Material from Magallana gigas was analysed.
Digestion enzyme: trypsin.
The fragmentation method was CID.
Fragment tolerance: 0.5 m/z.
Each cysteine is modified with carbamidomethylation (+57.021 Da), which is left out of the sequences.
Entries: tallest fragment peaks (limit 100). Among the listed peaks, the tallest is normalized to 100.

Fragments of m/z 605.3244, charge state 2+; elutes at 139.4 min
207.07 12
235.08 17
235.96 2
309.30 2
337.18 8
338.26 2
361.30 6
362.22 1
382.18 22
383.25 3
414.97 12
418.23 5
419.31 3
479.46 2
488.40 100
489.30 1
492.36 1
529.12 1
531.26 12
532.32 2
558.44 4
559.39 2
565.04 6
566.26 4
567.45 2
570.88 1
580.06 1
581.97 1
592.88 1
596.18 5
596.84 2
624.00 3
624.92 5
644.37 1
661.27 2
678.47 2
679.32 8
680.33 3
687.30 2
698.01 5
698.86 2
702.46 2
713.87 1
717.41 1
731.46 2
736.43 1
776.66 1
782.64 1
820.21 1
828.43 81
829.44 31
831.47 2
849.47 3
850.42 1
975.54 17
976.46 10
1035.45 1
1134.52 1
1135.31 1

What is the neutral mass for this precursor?
1208.634 Da, the result of (m/z minus 1.00728) times 2.

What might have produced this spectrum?
SFFPSLGLWR
Reliability: 99%

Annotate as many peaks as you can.
- a2, 207.07
- b2, 235.08
- y2, 361.30
- y2 13C, 362.22
- b3, 382.18
- b3 13C, 383.25
- y7++, 414.97
- y8++, 488.40
- y4, 531.26
- y4 13C, 532.32
- b5, 566.26
- b5 13C, 567.45
- b6, 679.32
- b6 13C, 680.33
- y7, 828.43
- y7 13C, 829.44
- b8, 849.47
- b8 13C, 850.42
- y8, 975.54
- y8 13C, 976.46

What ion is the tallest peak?
The signal at m/z 488.40 corresponds to y8++, namely the last 8 residues (FPSLGLWR), charge 2+.

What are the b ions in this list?
b2, b3, b5, b6 and b8.